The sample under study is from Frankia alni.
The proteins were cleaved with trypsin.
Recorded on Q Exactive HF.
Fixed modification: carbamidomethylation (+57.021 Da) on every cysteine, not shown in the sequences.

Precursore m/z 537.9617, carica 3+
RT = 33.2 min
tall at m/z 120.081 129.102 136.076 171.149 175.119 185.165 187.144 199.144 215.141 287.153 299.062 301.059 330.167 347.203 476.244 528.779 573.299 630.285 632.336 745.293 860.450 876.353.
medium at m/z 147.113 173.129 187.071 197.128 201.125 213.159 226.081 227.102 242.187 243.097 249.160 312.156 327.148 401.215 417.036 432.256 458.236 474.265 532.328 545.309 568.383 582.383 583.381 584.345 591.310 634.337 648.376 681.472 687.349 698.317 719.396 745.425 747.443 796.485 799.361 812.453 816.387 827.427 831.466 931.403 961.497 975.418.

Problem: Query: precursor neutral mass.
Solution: 1610.863 Da, i.e. (m/z − 1.00728) × 3.

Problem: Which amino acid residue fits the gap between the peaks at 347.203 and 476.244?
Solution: Taking the difference yields 129.041, in agreement with glutamate (E), residue mass 129.043.

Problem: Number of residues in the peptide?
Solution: Residues: 14.

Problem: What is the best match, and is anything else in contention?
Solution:
- IVKLNIDENPETAR, very high

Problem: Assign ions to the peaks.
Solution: 175.119 -> y1, 347.203 -> y3, 476.244 -> y4, 573.299 -> y5, 287.153 -> y5++, 687.349 -> y6, 816.387 -> y7, 931.403 -> y8, 213.159 -> b2, 568.383 -> b5, 681.472 -> b6, 796.485 -> b7, 719.396 -> b13++, 458.236 -> y4-H2O, 799.361 -> y7-NH3, 185.165 -> a2

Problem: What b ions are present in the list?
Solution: b2, b5, b6, b7 and b13.

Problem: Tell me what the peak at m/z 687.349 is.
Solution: The identity of the m/z 687.349 peak is y6: the last 6 residues (NPETAR), charge 1+.

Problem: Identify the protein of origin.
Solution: Thioredoxin (trxA, Q0RAP5), residues 55 to 68.

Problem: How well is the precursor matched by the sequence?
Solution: +0.3 ppm, based on a calculated m/z of 537.9615.